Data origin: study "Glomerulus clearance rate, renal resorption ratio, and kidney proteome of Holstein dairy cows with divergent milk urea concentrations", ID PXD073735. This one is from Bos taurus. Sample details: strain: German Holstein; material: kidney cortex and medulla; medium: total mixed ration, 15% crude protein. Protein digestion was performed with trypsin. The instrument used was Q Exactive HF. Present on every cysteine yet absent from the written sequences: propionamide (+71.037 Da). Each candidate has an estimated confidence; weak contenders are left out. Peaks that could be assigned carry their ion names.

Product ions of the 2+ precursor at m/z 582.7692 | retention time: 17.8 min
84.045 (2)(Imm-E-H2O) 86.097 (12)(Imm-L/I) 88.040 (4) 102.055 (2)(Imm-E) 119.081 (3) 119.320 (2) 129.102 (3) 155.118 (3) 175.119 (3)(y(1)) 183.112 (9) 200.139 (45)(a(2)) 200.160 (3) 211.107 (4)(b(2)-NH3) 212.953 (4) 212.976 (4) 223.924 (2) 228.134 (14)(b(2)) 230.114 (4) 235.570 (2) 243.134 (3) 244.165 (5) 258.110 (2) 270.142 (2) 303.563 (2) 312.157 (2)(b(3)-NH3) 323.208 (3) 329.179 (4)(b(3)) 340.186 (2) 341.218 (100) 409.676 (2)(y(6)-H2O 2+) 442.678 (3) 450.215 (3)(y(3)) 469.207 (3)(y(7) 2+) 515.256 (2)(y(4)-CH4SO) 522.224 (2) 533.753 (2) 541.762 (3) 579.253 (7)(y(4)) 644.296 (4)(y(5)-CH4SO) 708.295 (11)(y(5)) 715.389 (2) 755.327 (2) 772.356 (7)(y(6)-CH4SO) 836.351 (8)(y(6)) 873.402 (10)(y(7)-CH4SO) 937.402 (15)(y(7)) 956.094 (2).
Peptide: NLTQEEM(+15.99)QR
Assignment confidence: 99%
Other contenders: none close
Mods: oxidation on M7
Elemental formula: C45H77N15O19S
Precursor mass error: -0.2 ppm
Share of listed intensity explained: 48%
Bond coverage: 6 of 8
Order taken from the database: N1-L2, M7-Q8